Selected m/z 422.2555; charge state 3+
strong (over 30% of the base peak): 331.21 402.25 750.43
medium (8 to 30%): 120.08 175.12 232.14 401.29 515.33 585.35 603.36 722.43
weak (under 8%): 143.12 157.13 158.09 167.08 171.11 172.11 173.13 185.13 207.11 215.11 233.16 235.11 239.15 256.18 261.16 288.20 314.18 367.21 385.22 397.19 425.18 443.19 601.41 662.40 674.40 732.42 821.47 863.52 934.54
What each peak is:
| m/z | ion |
|---|---|
| 120.08 | b2-NH3++ |
| 143.12 | int. AV-CO |
| 157.13 | int. LA-CO |
| 158.09 | y1-NH3 |
| 171.11 | int. AV |
| 175.12 | y1 |
| 185.13 | int. LA |
| 207.11 | int. SF-CO |
| 215.11 | y2-NH3 |
| 232.14 | y2 |
| 233.16 | int. FL-CO |
| 235.11 | int. SF |
| 239.15 | b2-NH3 |
| 256.18 | b2 |
| 261.16 | int. FL |
| 314.18 | y3-NH3 |
| 331.21 | y3 |
| 367.21 | b6-NH3++ |
| 385.22 | y4-NH3 |
| 402.25 | y4 |
| 515.33 | y5 |
| 585.35 | b5-H2O |
| 603.36 | b5 |
| 662.40 | y6 |
| 722.43 | a6 |
| 732.42 | b6-H2O |
| 750.43 | b6 |
| 863.52 | b7 |
| 934.54 | b8 |
Peptide: VRFLSFLAVGR
Reliability: secure
Runners-up: -
Modified residues: none
Formula: C60H97N17O13
Calculated mass: 1263.7452 Da
Explained intensity: 91%
Backbone bonds with an ion: 7 of 10
Species: Homo sapiens
Neutral mass: 1263.745 Da
Order taken from the database: V1-R2, F3-S5

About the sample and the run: Taxon: Homo sapiens. Proteolytic enzyme: trypsin. Ion dissociation was performed by HCD.